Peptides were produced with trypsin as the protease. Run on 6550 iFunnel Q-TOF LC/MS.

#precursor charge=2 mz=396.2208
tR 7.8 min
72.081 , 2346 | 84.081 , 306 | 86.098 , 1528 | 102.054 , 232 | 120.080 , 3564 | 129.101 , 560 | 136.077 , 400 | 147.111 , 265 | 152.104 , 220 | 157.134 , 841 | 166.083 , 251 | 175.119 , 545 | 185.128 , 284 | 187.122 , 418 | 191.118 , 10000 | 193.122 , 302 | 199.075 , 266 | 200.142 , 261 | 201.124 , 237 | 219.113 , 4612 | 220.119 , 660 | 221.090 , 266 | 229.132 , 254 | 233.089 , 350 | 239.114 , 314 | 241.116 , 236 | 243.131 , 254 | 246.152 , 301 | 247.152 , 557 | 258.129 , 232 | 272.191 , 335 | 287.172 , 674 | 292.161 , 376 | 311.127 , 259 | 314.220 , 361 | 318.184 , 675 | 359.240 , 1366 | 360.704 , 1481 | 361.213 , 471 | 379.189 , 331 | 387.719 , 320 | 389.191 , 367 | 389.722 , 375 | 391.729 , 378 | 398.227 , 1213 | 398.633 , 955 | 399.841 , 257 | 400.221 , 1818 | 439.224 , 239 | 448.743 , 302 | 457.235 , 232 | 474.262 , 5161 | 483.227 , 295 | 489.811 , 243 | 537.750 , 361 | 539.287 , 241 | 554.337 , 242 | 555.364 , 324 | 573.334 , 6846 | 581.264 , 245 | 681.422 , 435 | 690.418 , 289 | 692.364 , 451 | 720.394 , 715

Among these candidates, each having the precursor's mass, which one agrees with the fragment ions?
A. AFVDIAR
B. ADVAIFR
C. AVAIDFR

A - AFVDIAR. b and y ions matched in the spectrum: 10 for A, 3 for B and 3 for C.

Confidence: 98%
Peaks accounted for: a2+ = 191.118 | y5+ = 573.334 | y4+ = 474.262 | b2+ = 219.113 | imm. F = 120.080 | imm. V = 72.081 | imm. L/I = 86.098 | y6++ = 360.704 | y3+ = 359.240 | internal IA-CO = 157.134 | y6+ = 720.394 | b3+ = 318.184 | y5++ = 287.172 | y1+ = 175.119 | y2+ = 246.152 | internal IA = 185.128 | y2-NH3+ = 229.132 | y4-NH3+ = 457.235